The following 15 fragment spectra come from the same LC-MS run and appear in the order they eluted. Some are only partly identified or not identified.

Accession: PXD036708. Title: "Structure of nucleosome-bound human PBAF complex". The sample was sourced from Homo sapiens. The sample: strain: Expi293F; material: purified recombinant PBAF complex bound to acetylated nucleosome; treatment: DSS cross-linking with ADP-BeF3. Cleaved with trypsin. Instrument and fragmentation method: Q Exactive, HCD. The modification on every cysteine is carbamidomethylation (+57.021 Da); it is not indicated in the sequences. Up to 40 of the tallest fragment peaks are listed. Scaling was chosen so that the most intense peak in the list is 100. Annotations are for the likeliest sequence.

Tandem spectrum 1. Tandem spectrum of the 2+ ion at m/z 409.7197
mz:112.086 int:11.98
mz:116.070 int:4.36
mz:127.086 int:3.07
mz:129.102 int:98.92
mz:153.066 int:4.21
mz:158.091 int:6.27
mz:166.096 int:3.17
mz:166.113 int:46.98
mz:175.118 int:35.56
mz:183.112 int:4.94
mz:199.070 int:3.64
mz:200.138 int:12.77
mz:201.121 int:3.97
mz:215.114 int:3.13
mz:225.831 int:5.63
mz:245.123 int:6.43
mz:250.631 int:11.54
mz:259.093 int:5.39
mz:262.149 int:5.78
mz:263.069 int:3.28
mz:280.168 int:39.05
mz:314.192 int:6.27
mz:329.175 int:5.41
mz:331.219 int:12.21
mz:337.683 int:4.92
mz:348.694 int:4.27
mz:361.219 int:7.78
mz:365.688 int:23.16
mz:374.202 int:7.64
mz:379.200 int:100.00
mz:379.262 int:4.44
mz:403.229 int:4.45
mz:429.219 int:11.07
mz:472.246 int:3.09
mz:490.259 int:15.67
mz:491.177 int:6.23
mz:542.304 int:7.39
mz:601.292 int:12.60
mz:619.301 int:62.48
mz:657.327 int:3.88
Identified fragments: y1 +R 175.118; y2 +S 262.149; y3 +V 361.219; y4 +E 490.259; y5 +E 619.301; y6++ +K 374.202; b2 +AK 200.138; y1-NH3 158.091; y2-NH3 245.123; y4-H2O 472.246; y5-H2O 601.292; y6-NH3++ 365.688; b2-NH3 183.112; R-NH3 immonium 112.086
Likeliest peptide: AKEEVSR - high
Matched intensity: 35%; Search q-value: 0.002; Protein: Transcriptional adapter 3 (TADA3, O75528); Precursor neutral mass: 817.425 Da

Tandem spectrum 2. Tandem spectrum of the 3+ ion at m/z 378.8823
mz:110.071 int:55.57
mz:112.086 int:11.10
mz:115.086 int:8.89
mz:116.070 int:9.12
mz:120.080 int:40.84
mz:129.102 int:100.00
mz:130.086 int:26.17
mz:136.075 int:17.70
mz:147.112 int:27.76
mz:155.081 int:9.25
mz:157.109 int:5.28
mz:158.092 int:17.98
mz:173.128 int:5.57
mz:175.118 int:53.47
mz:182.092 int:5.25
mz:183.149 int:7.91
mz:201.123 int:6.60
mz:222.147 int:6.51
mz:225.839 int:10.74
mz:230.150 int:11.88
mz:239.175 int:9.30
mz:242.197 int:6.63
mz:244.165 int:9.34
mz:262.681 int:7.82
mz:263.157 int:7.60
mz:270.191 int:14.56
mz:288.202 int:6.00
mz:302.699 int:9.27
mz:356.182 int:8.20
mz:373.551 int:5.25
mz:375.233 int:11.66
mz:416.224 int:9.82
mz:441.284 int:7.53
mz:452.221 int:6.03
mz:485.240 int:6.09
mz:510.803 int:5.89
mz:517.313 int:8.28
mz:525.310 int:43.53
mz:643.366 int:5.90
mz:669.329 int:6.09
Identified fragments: y1 +R 175.118; y6 669.329; b2 +RI 270.191; y1-H2O 157.109; y1-NH3 158.092; y4-H2O 485.240; a2 242.197; R-NH3 immonium 112.086
Likeliest peptide: RIPVS(-18.01)PEQAR - very low / RIPVSPE(-18.01)QAR - very low
Precursor neutral mass: 1133.625 Da

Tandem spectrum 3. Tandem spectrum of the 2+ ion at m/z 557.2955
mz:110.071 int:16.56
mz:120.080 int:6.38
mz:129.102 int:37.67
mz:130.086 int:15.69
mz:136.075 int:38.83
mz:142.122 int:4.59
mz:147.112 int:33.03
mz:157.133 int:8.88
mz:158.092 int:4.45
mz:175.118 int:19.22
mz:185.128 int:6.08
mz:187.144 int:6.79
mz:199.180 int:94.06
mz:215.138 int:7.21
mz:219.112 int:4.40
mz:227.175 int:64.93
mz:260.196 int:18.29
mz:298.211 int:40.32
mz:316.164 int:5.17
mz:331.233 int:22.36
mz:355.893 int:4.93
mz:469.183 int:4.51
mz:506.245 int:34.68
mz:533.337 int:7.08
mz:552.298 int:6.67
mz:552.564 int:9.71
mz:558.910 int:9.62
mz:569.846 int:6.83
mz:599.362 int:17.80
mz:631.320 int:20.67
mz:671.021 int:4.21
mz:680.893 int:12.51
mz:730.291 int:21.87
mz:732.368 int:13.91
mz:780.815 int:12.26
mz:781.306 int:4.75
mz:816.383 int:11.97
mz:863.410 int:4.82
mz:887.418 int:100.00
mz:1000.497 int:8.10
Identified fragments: y1 +R 175.118; y7 816.383; y8 +A 887.418; y9 +I 1000.497; b2 +LI 227.175; b3 +A 298.211; y1-NH3 158.092; a2 199.180; internal IA-CO 157.133; internal IA 185.128
Likeliest peptide: LIANN(-17.03)TTVER - very low / LIAN(-17.03)NTTVER - very low
Precursor neutral mass: 1112.576 Da

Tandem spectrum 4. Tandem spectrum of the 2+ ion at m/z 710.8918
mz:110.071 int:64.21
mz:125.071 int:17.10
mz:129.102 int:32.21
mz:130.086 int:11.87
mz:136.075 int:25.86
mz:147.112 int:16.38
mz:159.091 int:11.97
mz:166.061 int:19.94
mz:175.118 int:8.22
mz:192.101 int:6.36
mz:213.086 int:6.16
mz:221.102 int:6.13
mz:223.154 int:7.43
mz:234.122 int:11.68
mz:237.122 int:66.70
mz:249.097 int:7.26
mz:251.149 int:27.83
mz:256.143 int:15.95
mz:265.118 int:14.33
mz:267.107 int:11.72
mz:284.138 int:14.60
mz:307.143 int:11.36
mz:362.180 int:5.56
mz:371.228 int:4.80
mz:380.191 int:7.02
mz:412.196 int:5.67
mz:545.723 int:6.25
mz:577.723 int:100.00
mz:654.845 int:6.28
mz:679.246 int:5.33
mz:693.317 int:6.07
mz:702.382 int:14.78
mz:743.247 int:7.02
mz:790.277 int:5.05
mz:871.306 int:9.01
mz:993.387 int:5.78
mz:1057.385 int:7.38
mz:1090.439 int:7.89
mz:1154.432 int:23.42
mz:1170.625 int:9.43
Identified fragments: y1 +K 147.112; y10 1170.625; b2 +IH 251.149; b3 +E 380.191; y1-H2O 129.102; y1-NH3 130.086; y3-NH3 371.228; b3-H2O 362.180; a2 223.154; precursor-NH3++ 702.382; H immonium 110.071
Likeliest peptide: IHET(-18.01)IETINQLK - very low / IHETIE(-18.01)TINQLK - very low / IHETIET(-18.01)INQLK - very low
Precursor neutral mass: 1419.769 Da

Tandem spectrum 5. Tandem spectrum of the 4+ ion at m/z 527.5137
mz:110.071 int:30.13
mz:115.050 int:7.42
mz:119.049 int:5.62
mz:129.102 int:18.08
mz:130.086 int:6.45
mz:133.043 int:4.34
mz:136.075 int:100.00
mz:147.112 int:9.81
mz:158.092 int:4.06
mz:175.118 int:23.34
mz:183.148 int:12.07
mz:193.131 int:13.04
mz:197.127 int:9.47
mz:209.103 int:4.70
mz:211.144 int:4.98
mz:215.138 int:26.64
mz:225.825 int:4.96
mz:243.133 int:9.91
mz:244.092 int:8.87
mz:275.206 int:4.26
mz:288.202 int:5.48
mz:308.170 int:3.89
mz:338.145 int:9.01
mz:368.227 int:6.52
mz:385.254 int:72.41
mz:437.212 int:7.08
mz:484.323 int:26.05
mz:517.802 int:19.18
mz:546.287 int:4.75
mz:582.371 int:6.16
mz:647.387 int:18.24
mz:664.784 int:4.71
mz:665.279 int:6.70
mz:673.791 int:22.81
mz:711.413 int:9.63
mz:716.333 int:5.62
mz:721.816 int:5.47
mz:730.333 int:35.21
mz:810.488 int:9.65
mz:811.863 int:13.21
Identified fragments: y1 +R 175.118; y2 +I 288.202; y3 +P 385.254; y3++ 193.131; y4 +V 484.323; y5 +Y 647.387; b2 +GG 115.050; b3 +E 244.092; b12++ 673.791; b13++ +I 730.333; b14++ +Y 811.863; y1-NH3 158.092; y3-NH3 368.227; b12-H2O++ 664.784; b12-NH3++ 665.279; b13-NH3++ 721.816; internal PI-CO 183.148; internal VP 197.127; internal PI 211.144; H immonium 110.071; C(cam) immonium 133.043; Y immonium 136.075
Likeliest peptide: GGEYLKEHCASNIYVPIR isolated at M+1 - fairly high
Matched intensity: 72%; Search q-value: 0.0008; Protein: Actin-related protein 5 (ACTR5, Q9H9F9); Precursor neutral mass: 2106.026 Da (M+1 peak)

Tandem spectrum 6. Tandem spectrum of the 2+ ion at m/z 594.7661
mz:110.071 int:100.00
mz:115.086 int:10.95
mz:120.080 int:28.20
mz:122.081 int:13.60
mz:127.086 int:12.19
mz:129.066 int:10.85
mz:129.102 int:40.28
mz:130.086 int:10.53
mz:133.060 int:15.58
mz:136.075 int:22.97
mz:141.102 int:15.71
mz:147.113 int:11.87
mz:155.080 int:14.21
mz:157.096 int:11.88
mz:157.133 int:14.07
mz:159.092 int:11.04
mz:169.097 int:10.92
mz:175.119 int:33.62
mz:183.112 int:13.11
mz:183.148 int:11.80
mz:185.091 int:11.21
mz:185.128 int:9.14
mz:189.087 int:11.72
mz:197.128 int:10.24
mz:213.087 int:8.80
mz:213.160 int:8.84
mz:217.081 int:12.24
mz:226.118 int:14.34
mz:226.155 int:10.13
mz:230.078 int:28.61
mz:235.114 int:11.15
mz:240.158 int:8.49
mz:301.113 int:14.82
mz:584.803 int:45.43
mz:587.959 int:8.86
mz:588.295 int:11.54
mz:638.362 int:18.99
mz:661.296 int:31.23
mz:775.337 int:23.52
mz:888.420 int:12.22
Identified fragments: y1 +R 175.119; y5 661.296; y6 +N 775.337; y7 +L 888.420; b2 +NN(+0.98) 230.078; b3 +A 301.113
Likeliest peptide: NN(+0.98)ALNPEEMR - medium / N(+0.98)NALNPEEMR - very low
Protein: Importin subunit alpha-7 (KPNA6, O60684); Precursor neutral mass: 1187.518 Da

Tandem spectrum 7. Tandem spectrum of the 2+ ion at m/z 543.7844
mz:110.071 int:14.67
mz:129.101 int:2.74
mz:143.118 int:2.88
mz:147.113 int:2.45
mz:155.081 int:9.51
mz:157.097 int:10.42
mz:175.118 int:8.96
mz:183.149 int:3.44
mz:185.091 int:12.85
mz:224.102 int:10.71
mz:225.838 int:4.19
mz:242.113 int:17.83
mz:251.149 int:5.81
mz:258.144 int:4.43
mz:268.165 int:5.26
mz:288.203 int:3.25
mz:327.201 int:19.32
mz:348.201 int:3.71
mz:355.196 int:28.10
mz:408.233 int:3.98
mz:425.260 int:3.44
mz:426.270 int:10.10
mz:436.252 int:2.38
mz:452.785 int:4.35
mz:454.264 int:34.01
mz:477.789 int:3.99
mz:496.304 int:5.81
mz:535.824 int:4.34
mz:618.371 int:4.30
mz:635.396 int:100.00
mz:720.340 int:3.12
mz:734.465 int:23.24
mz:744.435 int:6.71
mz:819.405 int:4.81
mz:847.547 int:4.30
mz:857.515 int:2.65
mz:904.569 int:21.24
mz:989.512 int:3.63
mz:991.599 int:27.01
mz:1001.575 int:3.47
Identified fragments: y1 +K 147.113; y6 720.340; y7 +V 819.405; y9 +GI 989.512; b2 +PG 155.081; b3 +I 268.165; y1-H2O 129.101; y2-H2O 258.144
Likeliest peptide: PGIVEIDSEK - fairly high
Matched intensity: 8%; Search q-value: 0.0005; Protein: AT-rich interactive domain-containing protein 2 (ARID2, Q68CP9); Precursor neutral mass: 1085.554 Da

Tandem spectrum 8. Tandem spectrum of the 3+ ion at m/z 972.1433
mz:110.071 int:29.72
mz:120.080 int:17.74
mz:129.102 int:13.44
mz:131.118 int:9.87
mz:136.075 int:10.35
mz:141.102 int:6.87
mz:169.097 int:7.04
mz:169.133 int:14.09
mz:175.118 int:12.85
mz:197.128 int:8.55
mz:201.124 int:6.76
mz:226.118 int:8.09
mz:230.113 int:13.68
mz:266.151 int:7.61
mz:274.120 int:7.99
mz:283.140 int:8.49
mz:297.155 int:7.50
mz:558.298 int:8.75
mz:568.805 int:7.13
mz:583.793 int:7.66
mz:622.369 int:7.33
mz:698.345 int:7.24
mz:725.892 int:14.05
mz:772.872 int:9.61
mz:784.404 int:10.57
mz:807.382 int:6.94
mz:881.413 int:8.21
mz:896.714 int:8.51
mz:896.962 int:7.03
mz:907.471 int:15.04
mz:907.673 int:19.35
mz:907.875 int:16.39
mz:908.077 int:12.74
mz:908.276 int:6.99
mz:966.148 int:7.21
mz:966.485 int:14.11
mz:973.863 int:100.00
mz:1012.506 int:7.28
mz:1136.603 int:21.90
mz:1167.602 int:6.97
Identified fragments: y11 1136.603; y11++ 568.805; b7 698.345; b10 +SNL 1012.506; y2-H2O 230.113; b9-H2O 881.413; precursor-H2O+++ 966.148; precursor-NH3+++ 966.485; H immonium 110.071; F immonium 120.080
Likeliest peptide: TPVANQSSNLTATQMSFPVQGVHTVAQT - low
Precursor neutral mass: 2913.408 Da

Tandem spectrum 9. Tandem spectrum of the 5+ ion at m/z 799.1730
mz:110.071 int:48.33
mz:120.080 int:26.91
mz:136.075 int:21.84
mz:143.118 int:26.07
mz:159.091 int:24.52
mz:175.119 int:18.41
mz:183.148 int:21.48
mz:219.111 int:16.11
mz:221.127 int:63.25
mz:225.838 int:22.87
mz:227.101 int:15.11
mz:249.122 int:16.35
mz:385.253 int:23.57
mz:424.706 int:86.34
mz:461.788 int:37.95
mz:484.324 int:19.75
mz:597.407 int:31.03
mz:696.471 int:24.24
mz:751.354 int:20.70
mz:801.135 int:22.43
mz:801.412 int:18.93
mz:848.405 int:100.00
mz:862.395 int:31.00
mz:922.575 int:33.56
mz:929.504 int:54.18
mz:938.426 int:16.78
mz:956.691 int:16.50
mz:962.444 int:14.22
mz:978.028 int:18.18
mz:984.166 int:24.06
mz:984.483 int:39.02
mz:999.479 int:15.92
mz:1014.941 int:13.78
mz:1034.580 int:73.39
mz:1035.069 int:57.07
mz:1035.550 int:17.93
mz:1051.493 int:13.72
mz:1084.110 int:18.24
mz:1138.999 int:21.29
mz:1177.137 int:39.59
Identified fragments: no ion series assigned
Likeliest peptide: none found
Precursor neutral mass: 3990.829 Da

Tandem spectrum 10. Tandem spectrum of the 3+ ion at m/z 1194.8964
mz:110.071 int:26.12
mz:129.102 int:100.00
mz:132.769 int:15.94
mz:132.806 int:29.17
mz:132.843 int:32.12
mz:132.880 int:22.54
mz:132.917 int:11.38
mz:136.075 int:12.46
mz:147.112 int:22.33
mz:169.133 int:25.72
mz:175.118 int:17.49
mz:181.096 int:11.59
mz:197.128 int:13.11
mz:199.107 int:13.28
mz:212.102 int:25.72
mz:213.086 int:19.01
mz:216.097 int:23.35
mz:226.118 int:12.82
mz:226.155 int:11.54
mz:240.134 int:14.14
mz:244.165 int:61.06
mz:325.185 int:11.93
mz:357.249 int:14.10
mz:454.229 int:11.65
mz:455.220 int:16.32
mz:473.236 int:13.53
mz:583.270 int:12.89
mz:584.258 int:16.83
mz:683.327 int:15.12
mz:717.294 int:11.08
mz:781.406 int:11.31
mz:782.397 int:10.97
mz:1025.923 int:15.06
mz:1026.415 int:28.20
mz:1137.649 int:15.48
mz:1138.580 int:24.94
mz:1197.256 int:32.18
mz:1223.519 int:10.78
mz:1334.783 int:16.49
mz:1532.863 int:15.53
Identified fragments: y1 +K 147.112; y2 +P 244.165; y3 +L 357.249; y10 1137.649; b2 +SQ 216.097; b4 +KE 473.236; b17++ 1026.415; b21++ 1223.519; y1-H2O 129.102; y2-H2O 226.155; b4-H2O 455.220; internal PNI 325.185; internal PNIE 454.229; internal PNIEE 583.270
Likeliest peptide: SQKEEDEQ(+0.98)EDLTKDMEDPTPVPNIEEVVLPK - low
Precursor neutral mass: 3581.667 Da

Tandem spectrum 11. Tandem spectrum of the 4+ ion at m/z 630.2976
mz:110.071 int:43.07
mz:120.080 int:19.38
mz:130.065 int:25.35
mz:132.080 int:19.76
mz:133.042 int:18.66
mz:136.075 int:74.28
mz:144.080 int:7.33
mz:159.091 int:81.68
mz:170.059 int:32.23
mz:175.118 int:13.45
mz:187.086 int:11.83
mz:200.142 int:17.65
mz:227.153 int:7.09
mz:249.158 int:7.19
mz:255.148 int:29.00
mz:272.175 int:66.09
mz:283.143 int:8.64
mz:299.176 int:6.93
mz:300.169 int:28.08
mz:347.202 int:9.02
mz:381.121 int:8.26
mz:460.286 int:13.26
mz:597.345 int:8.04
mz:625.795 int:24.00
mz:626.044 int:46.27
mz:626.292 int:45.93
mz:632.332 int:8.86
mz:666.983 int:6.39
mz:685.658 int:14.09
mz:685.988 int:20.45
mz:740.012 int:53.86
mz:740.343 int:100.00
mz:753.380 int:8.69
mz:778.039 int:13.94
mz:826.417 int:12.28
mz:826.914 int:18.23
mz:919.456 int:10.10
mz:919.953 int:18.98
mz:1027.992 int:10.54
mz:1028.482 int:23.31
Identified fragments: y1 +R 175.118; y3 +AT 347.202; y4 +L 460.286; y5 +H 597.345; y5++ 299.176; y12++ 753.380; y13++ +F 826.914; y14++ +W 919.953; y15+++ +C 666.983; y16++ +G 1028.482; y16+++ 685.988; y17+++ +Y 740.343; y18+++ +L 778.039; b2 +WL 300.169; a2 272.175; precursor-H2O++++ 625.795; precursor-NH3++++ 626.044; internal YGC 381.121; H immonium 110.071; F immonium 120.080; C(cam) immonium 133.042; Y immonium 136.075; W immonium 159.091; precursor-NH3++++ 13C 626.292
Likeliest peptide: WLYGCWFYRPN(+0.98)ETFHLATR - fairly high
Matched intensity: 72%; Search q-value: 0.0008; Protein: Protein polybromo-1 (PBRM1, Q86U86); Precursor neutral mass: 2517.161 Da

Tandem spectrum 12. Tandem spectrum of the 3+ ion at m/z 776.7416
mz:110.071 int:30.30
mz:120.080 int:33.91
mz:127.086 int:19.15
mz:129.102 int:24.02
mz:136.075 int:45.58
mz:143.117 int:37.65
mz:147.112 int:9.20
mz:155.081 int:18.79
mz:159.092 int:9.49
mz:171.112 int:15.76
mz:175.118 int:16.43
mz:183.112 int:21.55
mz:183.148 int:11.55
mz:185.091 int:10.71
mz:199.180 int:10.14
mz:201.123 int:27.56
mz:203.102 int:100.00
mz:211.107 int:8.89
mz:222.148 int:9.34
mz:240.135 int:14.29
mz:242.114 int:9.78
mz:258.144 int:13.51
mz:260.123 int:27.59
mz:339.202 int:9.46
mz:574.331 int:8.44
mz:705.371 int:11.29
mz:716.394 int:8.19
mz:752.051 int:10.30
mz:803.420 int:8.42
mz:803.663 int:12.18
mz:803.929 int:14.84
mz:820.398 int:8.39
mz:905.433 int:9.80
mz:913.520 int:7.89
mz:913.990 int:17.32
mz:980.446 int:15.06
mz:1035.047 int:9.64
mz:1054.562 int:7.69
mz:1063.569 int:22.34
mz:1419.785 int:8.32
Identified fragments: y2 +PS 203.102; y3 +G 260.123; b2 +GI 171.112; b3 +S 258.144; b21++ 1035.047; b22++ +G 1063.569; y2-H2O 185.091; y3-H2O 242.114; b3-H2O 240.135; b22-H2O++ 1054.562; a2 143.117; internal GP-CO 127.086; internal GP 155.081; internal IS-H2O 183.112; internal IS 201.123; internal PLQ 339.202; F immonium 120.080
Likeliest peptide: GISASSPLQTSLVRPAGLADFGPS - low
Precursor neutral mass: 2327.203 Da

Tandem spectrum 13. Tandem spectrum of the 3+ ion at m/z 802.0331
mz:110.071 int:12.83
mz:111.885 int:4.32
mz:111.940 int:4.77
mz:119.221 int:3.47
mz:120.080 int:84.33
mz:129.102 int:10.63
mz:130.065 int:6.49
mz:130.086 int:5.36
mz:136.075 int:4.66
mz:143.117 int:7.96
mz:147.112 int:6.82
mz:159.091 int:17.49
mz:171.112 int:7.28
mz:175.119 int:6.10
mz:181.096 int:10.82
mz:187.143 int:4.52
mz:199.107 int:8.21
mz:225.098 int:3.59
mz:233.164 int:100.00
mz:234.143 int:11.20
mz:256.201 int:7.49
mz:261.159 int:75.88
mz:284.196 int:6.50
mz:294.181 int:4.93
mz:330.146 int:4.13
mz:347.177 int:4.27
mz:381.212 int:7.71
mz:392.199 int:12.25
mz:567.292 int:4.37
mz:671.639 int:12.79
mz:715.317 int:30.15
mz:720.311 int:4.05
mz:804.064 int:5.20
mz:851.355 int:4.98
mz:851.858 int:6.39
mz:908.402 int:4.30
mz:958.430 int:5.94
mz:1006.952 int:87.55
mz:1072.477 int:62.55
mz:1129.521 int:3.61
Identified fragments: y1 +K 147.112; y2 +S 234.143; y3 +F 381.212; y4 +W 567.292; y11++ 720.311; y13++ +FD 851.355; y15++ +TL 958.430; y16++ +P 1006.952; y16+++ 671.639; y17++ +M 1072.477; b2 +FI 261.159; b3 +M 392.199; y1-H2O 129.102; y1-NH3 130.086; b12-H2O++ 715.317; a2 233.164; internal PT-CO 171.112; internal PT-H2O 181.096; internal PT 199.107; internal SH 225.098; internal MPT 330.146; H immonium 110.071; F immonium 120.080; W immonium 159.091; y13++ 13C 851.858
Likeliest peptide: FIMPTLFDSHEEFNEWFSK - high
Matched intensity: 88%; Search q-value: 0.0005; Protein: Chromatin-remodeling ATPase INO80 (INO80, Q9ULG1); Precursor neutral mass: 2403.077 Da

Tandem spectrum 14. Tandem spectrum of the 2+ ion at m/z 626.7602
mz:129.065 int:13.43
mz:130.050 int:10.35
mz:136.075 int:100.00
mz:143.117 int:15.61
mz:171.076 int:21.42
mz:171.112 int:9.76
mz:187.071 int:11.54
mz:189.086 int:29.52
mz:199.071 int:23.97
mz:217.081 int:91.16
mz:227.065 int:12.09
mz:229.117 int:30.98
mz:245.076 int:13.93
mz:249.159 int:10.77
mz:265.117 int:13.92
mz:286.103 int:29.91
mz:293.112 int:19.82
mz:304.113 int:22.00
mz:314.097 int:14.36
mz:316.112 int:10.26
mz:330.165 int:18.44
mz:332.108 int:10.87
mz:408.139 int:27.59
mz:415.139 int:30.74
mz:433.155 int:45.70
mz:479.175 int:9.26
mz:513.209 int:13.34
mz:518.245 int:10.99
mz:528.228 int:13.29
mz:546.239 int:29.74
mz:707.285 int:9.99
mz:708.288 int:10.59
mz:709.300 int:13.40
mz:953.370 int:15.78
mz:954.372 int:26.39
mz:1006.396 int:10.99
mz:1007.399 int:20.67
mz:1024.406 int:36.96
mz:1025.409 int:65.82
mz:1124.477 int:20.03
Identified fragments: no ion series assigned
Likeliest peptide: no peptide assigned
Precursor neutral mass: 1251.506 Da

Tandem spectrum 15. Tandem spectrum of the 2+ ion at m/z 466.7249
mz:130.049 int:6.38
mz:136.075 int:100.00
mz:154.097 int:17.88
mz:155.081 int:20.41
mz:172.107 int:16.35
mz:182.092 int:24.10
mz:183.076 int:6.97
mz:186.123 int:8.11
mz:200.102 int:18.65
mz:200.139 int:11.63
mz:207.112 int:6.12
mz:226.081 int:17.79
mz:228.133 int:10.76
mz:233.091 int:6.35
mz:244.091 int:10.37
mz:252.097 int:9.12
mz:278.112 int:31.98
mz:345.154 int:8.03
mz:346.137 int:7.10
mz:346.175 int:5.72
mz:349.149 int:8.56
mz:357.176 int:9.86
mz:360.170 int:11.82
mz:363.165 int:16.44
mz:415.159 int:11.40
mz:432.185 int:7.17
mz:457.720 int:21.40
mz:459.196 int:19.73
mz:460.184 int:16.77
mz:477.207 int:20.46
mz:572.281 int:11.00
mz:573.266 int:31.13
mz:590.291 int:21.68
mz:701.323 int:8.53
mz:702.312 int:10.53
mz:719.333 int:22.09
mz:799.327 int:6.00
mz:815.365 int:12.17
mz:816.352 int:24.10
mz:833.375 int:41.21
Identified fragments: no ion series assigned
Likeliest peptide: unidentified
Precursor neutral mass: 931.435 Da